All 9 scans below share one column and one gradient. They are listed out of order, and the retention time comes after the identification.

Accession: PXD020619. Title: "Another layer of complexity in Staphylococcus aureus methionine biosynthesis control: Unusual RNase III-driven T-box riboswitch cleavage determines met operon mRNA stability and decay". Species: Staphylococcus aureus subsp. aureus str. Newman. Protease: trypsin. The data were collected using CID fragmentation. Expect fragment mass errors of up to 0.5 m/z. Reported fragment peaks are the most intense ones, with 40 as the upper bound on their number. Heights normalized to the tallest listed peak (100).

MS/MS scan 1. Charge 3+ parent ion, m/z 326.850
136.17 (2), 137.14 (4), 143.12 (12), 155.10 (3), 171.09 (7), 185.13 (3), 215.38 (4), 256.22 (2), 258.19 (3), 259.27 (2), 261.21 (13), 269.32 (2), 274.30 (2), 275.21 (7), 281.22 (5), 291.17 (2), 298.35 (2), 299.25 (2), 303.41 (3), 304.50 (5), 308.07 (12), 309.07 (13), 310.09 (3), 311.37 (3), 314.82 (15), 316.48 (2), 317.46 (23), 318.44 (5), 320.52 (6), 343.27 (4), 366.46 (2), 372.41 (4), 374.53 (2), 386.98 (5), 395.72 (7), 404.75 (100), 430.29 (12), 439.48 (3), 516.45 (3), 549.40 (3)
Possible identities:
1) GLGHAISSAR(+10), 0.98
Peaks accounted for: y8++ = 404.75; a2 = 143.12; y6++ or y9+++ = 308.07; y4 = 430.29; b6++ = 275.21; b2 = 171.09; y3 = 343.27; y1 = 185.13; b6 = 549.40; y2 = 256.22
tR = 24.4 min

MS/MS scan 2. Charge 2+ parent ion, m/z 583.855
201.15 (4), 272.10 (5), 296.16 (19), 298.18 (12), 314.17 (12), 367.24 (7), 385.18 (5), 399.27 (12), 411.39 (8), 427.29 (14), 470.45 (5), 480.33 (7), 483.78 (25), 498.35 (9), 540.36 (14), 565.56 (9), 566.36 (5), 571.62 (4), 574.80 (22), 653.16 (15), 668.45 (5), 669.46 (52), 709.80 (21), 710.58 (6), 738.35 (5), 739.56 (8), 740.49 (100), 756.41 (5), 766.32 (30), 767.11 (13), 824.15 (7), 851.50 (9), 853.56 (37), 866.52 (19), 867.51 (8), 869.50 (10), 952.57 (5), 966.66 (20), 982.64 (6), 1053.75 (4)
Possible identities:
1) LSLLAEELLR(+10), 0.99
Peaks accounted for: y6 = 740.49; y5 = 669.46; y7 = 853.56; y8++ = 483.78; parent-H2O++ = 574.80; y8 = 966.66; b3-H2O = 296.16; y4 = 540.36; b4 = 427.29; b3 = 314.17; a4 = 399.27; y2 = 298.18; b8 = 869.50; b5 = 498.35; b8-H2O = 851.50; y3 = 411.39; b5-H2O = 480.33; b9 = 982.64; b7 = 756.41; b7-H2O = 738.35; a5 = 470.45; b2 = 201.15; y9 = 1053.75
tR = 114.4 min

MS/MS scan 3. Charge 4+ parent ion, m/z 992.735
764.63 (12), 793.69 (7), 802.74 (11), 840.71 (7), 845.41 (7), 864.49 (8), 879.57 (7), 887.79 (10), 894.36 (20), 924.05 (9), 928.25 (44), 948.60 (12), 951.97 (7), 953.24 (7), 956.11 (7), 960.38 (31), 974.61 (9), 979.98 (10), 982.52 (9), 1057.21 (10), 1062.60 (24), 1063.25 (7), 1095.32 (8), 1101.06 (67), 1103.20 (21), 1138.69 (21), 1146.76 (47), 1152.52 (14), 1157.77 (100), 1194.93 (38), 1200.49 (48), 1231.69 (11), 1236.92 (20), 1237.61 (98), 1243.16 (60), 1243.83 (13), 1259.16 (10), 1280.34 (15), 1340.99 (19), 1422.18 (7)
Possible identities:
1) IQQQGLDLQTYFQISGQDETQLR(+10)EQMK(+8)DDAEQR(+10), 0.99
Peaks accounted for: y29+++ = 1157.77; y27+++ = 1101.06; y31+++ = 1243.16; y30+++ = 1200.49; y19++ = 1146.76; y26+++ = 1062.60; y18++ = 1103.20; y22+++ = 894.36; y22++ = 1340.99; y23+++ = 948.60; y20+++ = 802.74; y24+++ = 982.52; y15++ = 953.24; y21+++ = 845.41; y23++ = 1422.18
tR = 122.7 min

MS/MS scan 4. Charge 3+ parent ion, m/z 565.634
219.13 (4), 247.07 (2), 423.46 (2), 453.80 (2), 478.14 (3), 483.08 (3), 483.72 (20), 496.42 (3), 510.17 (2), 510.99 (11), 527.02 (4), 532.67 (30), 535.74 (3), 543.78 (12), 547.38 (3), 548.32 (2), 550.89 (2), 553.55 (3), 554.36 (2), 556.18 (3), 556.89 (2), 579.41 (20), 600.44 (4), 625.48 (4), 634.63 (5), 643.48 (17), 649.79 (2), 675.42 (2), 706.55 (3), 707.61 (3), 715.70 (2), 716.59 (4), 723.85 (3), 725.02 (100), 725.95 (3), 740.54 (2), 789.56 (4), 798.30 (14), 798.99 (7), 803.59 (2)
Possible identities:
1) VFYQHNR(+10)DEVIVR(+10), 0.99
Peaks accounted for: y11++ = 725.02; y12+++ = 532.67; y9++ = 579.41; y11+++ = 483.72; y10++ = 643.48; y12++ = 798.30; y8++ = 510.99; a2 = 219.13; b9++ = 600.44; y5 = 625.48; y4 = 496.42; b8++ = 535.74; b11++ = 706.55; b2 = 247.07; b10++ = 649.79; b5 = 675.42; y6 = 740.54
tR = 46.7 min

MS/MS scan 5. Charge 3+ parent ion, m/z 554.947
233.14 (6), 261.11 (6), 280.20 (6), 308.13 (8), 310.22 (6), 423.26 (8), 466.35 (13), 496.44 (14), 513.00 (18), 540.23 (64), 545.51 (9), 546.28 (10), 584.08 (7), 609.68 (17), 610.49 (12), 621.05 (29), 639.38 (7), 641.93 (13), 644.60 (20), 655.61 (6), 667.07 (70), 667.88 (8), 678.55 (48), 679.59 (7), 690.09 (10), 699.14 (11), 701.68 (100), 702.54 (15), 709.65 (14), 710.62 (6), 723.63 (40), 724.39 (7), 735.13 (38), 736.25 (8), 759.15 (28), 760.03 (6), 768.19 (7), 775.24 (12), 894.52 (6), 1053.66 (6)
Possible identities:
1) (cam)-HLDTDRFFENIAK, 0.90
Peaks accounted for: b10++ = 667.07; y11++ = 678.55; b11++ = 723.63; y12++ = 735.13; y10++ = 621.05; b12++ = 759.15; y8++ = 513.00; b9++ = 609.68; b8++ = 545.51; b2 = 308.13; b3 = 423.26; b5 = 639.38; a2 = 280.20
tR = 97.9 min

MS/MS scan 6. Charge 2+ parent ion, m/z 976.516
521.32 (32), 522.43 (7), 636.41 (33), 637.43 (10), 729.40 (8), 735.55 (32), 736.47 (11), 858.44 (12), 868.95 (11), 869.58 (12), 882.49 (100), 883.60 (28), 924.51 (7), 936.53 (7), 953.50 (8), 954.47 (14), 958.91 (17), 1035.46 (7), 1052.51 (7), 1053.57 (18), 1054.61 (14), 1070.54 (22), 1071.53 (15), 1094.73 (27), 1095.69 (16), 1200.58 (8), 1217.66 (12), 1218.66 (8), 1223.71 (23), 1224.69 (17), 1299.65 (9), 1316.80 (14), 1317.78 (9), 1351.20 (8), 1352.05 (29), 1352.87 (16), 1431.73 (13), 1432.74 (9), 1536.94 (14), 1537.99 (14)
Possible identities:
1) TNAEGQQEIVFVDGPVIK(+8), 0.99
Peaks accounted for: y8 = 882.49; y6 = 636.41; y7 = 735.55; y5 = 521.32; y8 M+1 = 883.60; y10 = 1094.73; y11 = 1223.71; b10 = 1070.54; b10-NH3 = 1053.57; y11 M+1 = 1224.69; y10 M+1 = 1095.69; b10 M+1 = 1071.53; b12 = 1316.80; b9-NH3 = 954.47; y14 M+1 = 1537.99; b10-NH3 M+1 = 1054.61; y14 = 1536.94; b13 = 1431.73; b11 = 1217.66; b8 = 858.44; y7 M+1 = 736.47; y16++ = 868.95; y6 M+1 = 637.43; b13 M+1 = 1432.74; b12-NH3 = 1299.65; b12 M+1 = 1317.78; b9-H2O = 953.50; b11 M+1 = 1218.66; b7 = 729.40; b11-NH3 = 1200.58; b10-H2O = 1052.51; y5 M+1 = 522.43
tR = 98.4 min

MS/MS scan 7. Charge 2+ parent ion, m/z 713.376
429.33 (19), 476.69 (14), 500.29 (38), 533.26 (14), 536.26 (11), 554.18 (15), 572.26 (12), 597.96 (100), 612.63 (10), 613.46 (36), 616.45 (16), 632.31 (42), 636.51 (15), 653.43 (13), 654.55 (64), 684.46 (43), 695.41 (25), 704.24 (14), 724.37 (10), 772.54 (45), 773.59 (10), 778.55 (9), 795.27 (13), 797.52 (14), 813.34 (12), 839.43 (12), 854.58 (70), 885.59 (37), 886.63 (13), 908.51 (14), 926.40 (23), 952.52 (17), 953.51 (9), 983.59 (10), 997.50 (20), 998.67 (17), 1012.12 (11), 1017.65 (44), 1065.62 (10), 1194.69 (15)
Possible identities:
1) GSTYYGIALALMR(+10), 0.99
Peaks accounted for: y8 = 854.58; y9 = 1017.65; y6 = 684.46; y4 = 500.29; y5 = 613.46; b9 = 926.40; b10 = 997.50; y3 = 429.33; b5-H2O = 554.18; parent-H2O++ = 704.24; b9-H2O = 908.51; y7 = 797.52; b5 = 572.26; b8 = 813.34; b7-H2O = 724.37
tR = 122.4 min

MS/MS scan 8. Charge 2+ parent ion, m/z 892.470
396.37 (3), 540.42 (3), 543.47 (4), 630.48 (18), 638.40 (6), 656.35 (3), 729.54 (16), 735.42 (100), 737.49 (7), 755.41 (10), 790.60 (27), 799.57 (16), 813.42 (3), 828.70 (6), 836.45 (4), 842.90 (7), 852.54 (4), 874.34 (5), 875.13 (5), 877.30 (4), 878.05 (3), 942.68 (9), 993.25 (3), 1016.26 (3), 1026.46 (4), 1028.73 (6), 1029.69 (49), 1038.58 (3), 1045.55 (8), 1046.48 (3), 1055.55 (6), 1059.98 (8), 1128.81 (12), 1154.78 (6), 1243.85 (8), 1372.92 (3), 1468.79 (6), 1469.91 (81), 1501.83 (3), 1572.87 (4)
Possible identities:
1) VSQPEDVSNVVSFLAGK(+8), 0.99
Peaks accounted for: y14++ = 735.42; y14 = 1469.91; y10 = 1029.69; y15-H2O++ = 790.60; y6 = 630.48; y15++ = 799.57; y7 = 729.54; y11 = 1128.81; b7 = 755.41; y9 = 942.68; y12 = 1243.85; b7-H2O = 737.49; b10 = 1055.55; b6-H2O = 638.40; y8 = 828.70; b11 = 1154.78; y5 = 543.47; b15 = 1572.87; y13 = 1372.92; y4 = 396.37; b6 = 656.35; b10-NH3 = 1038.58; b14 = 1501.83
tR = 126.4 min

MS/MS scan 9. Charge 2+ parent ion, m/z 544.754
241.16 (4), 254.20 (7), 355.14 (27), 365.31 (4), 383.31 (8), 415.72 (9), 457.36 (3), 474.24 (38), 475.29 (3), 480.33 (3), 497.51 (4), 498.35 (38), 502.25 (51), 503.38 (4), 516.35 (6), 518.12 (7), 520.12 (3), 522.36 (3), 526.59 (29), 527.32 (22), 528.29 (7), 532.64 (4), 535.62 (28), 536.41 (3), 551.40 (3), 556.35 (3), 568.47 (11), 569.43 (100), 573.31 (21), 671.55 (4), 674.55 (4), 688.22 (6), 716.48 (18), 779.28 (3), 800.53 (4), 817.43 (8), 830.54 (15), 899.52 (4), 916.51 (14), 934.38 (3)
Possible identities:
1) EENFADEVK(+8), 0.99
Peaks accounted for: y5 = 569.43; b4-H2O = 502.25; y4 = 498.35; parent-H2O++ = 535.62; b3-H2O = 355.14; b5-H2O = 573.31; y6 = 716.48; y7 = 830.54; b8-H2O = 916.51; y7++ = 415.72; b7-H2O = 817.43; y3 = 383.31; y2 = 254.20; b2-H2O = 241.16; y3-H2O = 365.31; y5-H2O = 551.40; b8 = 934.38
tR = 54.8 min